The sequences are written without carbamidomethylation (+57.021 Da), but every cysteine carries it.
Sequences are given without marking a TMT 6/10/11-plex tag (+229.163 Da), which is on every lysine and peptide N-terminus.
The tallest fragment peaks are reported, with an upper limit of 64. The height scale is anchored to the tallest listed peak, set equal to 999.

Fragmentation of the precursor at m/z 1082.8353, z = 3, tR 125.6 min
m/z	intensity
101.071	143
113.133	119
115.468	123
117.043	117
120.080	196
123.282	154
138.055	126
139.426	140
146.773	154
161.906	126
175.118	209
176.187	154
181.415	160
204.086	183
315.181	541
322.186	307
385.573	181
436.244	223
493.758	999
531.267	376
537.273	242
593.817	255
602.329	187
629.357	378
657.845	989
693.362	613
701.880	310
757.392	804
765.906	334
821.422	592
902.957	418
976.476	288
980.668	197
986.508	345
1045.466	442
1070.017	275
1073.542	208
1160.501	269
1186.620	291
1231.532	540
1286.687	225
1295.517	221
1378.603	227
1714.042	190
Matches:
1) RQDLEDSLQAQQYFADANEAESWM[+15.9949]R (0.99)
Mods: oxidation on M24 | Elemental formula: C135[13C]4H209N38[15N]O49S | Calculated monoisotopic mass: 3245.4887 Da | Precursor error: -1.4 ppm | Explained intensity: 72% | Cleavages seen: 12 of 24 | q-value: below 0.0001 | Species: Felis catus | Order not shown by the fragments: R1-D3, L4-E5, A15-M24
Matched peaks:
immonium Q: 101.071
immonium F: 120.080
y1: 175.118
b3++: 315.181
b5++: 436.244
b6++: 493.758
y4-CH4SO: 531.267
b7++: 537.273
b8++: 593.817
b3: 629.357
b9++: 657.845
b10++: 693.362
b11++: 757.392
b12++: 821.422
b13++: 902.957
b14++: 976.476
b6: 986.508
y9-CH4SO: 1045.466
b7: 1073.542
y10-CH4SO: 1160.501
b8: 1186.620
y11-CH4SO: 1231.532
y11: 1295.517
y12-CH4SO: 1378.603

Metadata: Taxon: Felis catus. The peptides result from digestion with trypsin. The measurements were made on Orbitrap Fusion Lumos.